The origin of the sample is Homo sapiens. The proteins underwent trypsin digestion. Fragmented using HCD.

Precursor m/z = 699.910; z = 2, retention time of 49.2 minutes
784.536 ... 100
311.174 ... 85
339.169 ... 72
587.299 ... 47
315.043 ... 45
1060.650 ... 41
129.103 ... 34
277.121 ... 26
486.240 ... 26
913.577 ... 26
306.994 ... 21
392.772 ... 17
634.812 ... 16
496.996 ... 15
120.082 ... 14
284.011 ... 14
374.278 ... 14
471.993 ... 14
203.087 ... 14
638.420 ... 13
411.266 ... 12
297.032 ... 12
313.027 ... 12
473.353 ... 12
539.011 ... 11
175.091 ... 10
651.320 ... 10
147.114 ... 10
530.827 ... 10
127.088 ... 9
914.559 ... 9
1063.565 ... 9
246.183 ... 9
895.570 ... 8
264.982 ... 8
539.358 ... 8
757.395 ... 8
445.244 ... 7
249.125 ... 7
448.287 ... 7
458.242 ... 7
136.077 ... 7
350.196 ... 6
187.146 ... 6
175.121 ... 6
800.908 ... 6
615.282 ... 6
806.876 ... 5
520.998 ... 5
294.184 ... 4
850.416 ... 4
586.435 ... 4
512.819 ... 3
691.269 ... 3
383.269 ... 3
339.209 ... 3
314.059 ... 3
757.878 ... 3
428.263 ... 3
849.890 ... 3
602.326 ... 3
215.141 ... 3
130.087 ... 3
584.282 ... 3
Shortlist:
  [-17.0265]-QAGVFEPTIVKVK: 99%
Molecular formula: C66H107N15O18 | Monoisotopic mass: 1397.7919 Da | Bond coverage: 8 of 12 | From protein: T-complex protein 1 subunit alpha (TCP1, P17987) | Position in protein: 500-512 | Taxon: Homo sapiens | Stretches of unproven order: Q1-V4, P7-T8
Interpreted peaks:
| m/z | ion |
|---|---|
| 147.114 | y1+ |
| 246.183 | y2+ |
| 374.278 | y3+ |
| 473.353 | y4+ |
| 586.435 | y5+ |
| 784.536 | y7+ |
| 392.772 | y7++ |
| 913.577 | y8+ |
| 1060.650 | y9+ |
| 530.827 | y9++ |
| 339.169 | b4+ |
| 486.240 | b5+ |
| 615.282 | b6+ |
| 129.103 | y1-H2O+ |
| 130.087 | y1-NH3+ |
| 895.570 | y8-H2O+ |
| 448.287 | y8-H2O++ |
| 311.174 | a4+ |
| 458.242 | a5+ |
| 187.146 | internal TI-CO |
| 215.141 | internal TI |
| 249.125 | internal FE-CO |
| 277.121 | internal FE |
| 411.266 | internal PTIV |
| 539.358 | internal PTIVK |
| 120.082 | Imm-F |